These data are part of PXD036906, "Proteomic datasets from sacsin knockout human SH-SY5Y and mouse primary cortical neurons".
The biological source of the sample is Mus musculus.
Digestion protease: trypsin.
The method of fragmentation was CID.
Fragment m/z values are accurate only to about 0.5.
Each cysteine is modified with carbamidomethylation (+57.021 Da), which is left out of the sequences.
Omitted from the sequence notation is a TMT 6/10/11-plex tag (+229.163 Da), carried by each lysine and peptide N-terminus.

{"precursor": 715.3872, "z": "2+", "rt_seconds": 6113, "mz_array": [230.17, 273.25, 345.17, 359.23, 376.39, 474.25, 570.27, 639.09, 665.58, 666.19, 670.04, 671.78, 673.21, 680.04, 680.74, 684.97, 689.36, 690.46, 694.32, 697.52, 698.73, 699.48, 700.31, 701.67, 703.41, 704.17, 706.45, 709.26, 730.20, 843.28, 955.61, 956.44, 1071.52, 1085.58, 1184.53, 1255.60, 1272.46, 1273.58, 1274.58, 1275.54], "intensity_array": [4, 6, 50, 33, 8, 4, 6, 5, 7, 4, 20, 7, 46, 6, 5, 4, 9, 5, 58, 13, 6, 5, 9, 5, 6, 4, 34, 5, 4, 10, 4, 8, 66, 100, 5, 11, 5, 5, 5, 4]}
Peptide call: DPQCLLDLAR
Match confidence: high, 99%
Alternatives: -
Mods: only the fixed ones | Calculated mass: 1428.7598 Da | Precursor mass error: +0.0 ppm | Explained intensity: 56% | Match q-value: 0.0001 | Residues the ladder does not order: P2-C4
Fragment matches: y3 = 359.23, y4 = 474.25, y6 = 700.31, y9 = 1085.58, b1 = 345.17, b4 = 730.20, b5 = 843.28, b6 = 956.44, b7 = 1071.52, b8 = 1184.53, b9 = 1255.60, parent-H2O++ = 706.45